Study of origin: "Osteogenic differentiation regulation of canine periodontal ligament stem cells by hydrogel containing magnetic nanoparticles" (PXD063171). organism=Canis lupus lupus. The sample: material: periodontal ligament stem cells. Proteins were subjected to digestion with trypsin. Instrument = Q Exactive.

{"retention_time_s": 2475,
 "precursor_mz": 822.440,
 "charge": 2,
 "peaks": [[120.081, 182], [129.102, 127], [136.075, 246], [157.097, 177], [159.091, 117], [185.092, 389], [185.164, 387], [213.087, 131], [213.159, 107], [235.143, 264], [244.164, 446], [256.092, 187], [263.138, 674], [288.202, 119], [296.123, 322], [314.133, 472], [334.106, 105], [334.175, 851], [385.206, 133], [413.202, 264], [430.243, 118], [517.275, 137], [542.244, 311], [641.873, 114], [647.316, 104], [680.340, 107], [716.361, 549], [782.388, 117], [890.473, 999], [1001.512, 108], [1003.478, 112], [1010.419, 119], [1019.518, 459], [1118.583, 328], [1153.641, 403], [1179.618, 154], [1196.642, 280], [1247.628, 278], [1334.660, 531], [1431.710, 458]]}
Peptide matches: {"IVPSEVEPLYSWPK": "99%"}
Mods: none; Theoretical neutral mass: 1642.8607 Da; Explained intensity: 66%; Backbone bonds with an ion: 10 of 13; Residues whose order the peaks leave open: I1-V2, P8-L9, P13-K14
What each peak is: 129.102 -> y1-18; 136.075 -> Y immonium; 157.097 -> int(PS-28); 159.091 -> W immonium; 185.092 -> int(PS); 185.164 -> a2; 213.159 -> b2; 244.164 -> y2; 296.123 -> int(PSE-18); 314.133 -> int(PSE); 413.202 -> int(VPSE); 430.243 -> y3; 517.275 -> y4; 542.244 -> int(PSEVE); 647.316 -> int(PLYSW); 680.340 -> y5; 716.361 -> y12^2; 890.473 -> y7; 1001.512 -> y8-18; 1019.518 -> y8; 1118.583 -> y9; 1247.628 -> y10; 1334.660 -> y11; 1431.710 -> y12